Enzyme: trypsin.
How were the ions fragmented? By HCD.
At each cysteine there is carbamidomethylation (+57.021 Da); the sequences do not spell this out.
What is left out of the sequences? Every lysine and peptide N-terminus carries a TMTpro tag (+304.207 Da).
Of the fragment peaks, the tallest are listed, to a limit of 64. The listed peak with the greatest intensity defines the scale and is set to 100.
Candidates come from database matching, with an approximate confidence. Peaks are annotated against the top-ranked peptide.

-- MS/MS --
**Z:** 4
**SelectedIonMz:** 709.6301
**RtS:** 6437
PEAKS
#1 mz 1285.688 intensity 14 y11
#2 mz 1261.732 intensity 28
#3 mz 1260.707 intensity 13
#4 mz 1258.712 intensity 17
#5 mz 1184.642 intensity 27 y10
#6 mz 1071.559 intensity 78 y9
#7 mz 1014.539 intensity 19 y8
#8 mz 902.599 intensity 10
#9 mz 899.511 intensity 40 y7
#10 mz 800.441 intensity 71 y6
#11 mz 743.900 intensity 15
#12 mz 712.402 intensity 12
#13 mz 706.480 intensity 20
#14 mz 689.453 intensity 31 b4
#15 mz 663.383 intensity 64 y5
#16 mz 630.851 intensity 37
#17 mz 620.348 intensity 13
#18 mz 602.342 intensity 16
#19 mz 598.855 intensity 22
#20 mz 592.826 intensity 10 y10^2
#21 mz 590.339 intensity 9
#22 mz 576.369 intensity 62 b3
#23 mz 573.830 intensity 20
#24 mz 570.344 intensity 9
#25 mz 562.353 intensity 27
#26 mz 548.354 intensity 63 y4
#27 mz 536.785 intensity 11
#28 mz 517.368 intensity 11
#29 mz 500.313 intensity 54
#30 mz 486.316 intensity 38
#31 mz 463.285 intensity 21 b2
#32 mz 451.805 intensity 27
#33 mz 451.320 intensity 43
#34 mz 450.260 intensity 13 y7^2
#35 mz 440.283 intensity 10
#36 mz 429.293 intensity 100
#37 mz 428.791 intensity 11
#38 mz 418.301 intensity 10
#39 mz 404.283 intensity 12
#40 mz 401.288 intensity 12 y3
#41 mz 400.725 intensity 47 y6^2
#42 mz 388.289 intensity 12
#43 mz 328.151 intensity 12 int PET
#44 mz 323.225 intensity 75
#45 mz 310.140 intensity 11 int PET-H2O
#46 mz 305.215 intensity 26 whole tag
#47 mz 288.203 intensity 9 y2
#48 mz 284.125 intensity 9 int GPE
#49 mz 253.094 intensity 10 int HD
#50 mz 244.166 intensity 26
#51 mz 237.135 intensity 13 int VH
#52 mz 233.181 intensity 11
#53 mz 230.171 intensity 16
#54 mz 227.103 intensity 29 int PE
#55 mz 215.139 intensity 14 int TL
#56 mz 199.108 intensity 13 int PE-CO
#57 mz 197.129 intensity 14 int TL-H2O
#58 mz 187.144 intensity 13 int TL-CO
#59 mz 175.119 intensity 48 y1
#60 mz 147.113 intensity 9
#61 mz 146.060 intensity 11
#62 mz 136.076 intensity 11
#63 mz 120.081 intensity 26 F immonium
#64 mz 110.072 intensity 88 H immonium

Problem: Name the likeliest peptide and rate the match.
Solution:
* TGILM(+15.99)LNM(+15.99)GGPETLGDVHDFLLR 90%

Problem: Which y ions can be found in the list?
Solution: y1, y2, y3, y4, y5, y6, y7, y8, y9, y10 and y11.

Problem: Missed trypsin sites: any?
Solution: It has none.

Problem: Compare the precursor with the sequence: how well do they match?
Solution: Theory gives m/z 709.6231; the error is then +9.9 ppm.